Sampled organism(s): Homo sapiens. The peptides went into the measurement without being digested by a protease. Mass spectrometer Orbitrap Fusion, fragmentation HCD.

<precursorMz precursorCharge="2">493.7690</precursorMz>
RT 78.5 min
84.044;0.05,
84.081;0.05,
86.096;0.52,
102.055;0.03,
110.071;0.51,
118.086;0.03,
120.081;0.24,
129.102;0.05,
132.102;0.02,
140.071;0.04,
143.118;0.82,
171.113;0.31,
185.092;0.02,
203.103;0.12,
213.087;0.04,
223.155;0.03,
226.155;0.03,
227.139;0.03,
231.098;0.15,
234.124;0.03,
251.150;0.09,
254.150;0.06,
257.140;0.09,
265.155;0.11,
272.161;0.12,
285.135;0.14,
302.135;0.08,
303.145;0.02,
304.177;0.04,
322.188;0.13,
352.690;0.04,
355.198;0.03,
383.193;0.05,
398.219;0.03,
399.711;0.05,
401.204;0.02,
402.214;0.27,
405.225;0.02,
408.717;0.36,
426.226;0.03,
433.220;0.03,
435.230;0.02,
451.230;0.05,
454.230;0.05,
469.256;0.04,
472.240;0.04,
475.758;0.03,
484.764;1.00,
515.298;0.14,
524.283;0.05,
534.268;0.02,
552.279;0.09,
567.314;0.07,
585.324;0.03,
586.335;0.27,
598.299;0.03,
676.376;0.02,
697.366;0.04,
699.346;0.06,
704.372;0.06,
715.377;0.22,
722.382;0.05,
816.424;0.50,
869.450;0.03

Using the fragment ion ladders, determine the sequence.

The precursor m/z of 493.7690 at charge 2+ translates to a neutral mass of 985.523 Da.

y ladder (C-terminus first), start = water + proton (19.018):
y1 118.086: +99.068 = V
y2 265.155: +147.069 = F
y3 402.214: +137.059 = H
y4 515.298: +113.084 = L/I
y5 586.335: +71.037 = A
y6 715.377: +129.042 = E
y7 816.424: +101.047 = T
What is left from the last y ion to MH+: 170.11 = possibly A + V, or G + L/I (order not shown)

b ions read from the N-terminal end; the starting point is a proton (1.007):
b2 171.113: +170.106 = possibly A + V, or G + L/I (order not shown)
b3 272.161: +101.048 = T
b4 401.204: +129.043 = E
b5 472.240: +71.036 = A
b6 585.324: +113.084 = L/I
b7 722.382: +137.058 = H
b8 869.450: +147.068 = F
From the last b ion to the whole peptide (MH+, less water): 99.07 = V

What the steps support is (170.106 Da)TEALHFV; they leave the rest open. Read L as L or I.

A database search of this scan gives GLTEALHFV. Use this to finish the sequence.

- GL: calculated 170.106, observed 170.106
The peptide's calculated mass is 985.523 Da.

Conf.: secure, 99%
Assignments: 84.04 is immonium E-H2O; 86.10 is immonium L/I; 102.06 is immonium E; 110.07 is immonium H; 118.09 is y1; 120.08 is immonium F; 143.12 is a2; 171.11 is b2; 203.10 is int TE-CO; 213.09 is int TE-H2O; 223.16 is int LH-CO; 231.10 is int TE; 251.15 is int LH; 254.15 is b3-H2O; 257.14 is int HF-CO; 265.16 is y2; 272.16 is b3; 285.14 is int HF; 302.14 is int TEA; 322.19 is int ALH; 352.69 is b7-H2O 2+; 383.19 is b4-H2O; 398.22 is int LHF; 399.71 is y7-H2O 2+; 401.20 is b4; 402.21 is y3; 408.72 is y7 2+; 426.23 is b8-H2O 2+; 435.23 is b8 2+; 451.23 is int EALH; 454.23 is b5-H2O; 469.26 is int ALHF; 472.24 is b5; 484.76 is precursor-H2O 2+; 515.30 is y4; 567.31 is b6-H2O; 585.32 is b6; 586.34 is y5; 697.37 is y6-H2O; 704.37 is b7-H2O; 715.38 is y6; 722.38 is b7; 816.42 is y7; 869.45 is b8